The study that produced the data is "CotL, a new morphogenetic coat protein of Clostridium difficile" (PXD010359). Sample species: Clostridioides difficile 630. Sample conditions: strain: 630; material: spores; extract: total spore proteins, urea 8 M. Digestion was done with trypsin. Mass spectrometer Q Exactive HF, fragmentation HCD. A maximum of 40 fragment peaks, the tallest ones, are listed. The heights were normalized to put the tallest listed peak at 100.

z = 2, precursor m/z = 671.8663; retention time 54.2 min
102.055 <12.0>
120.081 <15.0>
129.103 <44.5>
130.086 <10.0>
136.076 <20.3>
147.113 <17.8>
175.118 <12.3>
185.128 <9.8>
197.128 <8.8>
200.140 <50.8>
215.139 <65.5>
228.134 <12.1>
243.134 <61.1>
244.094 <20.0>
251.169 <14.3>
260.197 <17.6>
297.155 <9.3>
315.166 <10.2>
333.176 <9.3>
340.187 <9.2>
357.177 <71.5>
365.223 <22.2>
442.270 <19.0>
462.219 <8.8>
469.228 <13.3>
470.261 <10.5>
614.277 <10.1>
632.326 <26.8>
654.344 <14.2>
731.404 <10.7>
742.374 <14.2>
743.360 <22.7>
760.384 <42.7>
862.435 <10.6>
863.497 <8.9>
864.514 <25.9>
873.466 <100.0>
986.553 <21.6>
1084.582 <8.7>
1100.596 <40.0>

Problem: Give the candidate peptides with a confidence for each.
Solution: LENIIQNEELK
Est. probability: 0.99

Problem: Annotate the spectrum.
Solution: y1 at 147.113 | y2 at 260.197 | y5 at 632.326 | y6 at 760.384 | y7 at 873.466 | y8 at 986.553 | y9 at 1100.596 | b2 at 243.134 | b3 at 357.177 | b4 at 470.261 | y1-H2O at 129.103 | y1-NH3 at 130.086 | y6-H2O at 742.374 | y6-NH3 at 743.360 | a2 at 215.139 | a4 at 442.270 | internal NI-CO at 200.140 | internal NI at 228.134 | internal EN at 244.094 | imm E at 102.055

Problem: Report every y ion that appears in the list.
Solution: y1, y2, y5, y6, y7, y8 and y9.

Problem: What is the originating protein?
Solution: Cupin domain protein (CD630_22590, Q185D2), residues 25 to 35.